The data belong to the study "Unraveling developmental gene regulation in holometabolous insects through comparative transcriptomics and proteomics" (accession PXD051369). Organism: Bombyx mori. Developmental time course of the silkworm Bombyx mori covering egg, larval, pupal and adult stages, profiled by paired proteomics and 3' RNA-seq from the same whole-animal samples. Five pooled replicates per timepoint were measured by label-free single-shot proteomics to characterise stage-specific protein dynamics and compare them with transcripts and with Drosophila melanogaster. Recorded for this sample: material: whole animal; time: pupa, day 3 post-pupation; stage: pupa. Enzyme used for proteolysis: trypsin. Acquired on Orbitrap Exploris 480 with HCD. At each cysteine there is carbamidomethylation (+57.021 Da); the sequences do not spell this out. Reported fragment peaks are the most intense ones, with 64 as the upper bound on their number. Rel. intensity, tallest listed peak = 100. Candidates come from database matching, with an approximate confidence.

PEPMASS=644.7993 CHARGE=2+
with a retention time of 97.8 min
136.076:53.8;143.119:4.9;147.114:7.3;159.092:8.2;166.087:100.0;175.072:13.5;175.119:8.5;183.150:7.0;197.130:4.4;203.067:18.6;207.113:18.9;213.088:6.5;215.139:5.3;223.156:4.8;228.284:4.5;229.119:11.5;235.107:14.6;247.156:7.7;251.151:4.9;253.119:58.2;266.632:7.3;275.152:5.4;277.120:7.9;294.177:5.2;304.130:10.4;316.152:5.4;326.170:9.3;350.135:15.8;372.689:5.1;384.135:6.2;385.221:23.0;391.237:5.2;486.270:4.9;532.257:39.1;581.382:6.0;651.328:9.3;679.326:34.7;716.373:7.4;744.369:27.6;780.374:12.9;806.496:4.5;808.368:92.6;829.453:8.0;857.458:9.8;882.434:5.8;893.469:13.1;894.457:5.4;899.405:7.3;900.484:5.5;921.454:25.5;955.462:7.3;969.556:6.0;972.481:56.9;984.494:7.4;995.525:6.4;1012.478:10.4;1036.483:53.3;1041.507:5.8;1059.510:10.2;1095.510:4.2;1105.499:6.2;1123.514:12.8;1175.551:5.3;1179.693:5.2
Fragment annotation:
mz,ion
166.087,y1
253.119,y2
385.221,b3
532.257,b4
679.326,b5
808.368,b6
921.454,b7
1036.483,b8
1123.514,b9
235.107,y2-H2O
350.135,y3-H2O
744.369,b6-CH4SO
857.458,b7-CH4SO
972.481,b8-CH4SO
1059.510,b9-CH4SO
1105.499,b9-H2O
651.328,a5
780.374,a6
175.072,int(DS-CO)
203.067,int(DS)
229.119,int(LD)
277.120,int(FE)
316.152,int(LDS)
Peptide matches: {"RLDM(ox)FELDSF": "confident, 99%"}
Molecular formula: C57H85N13O19S
Theoretical neutral mass: 1287.5805 Da
Mass error: +2.7 ppm
Backbone bonds with an ion: 7 of 9
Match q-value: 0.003
Measured neutral mass: 1287.584 Da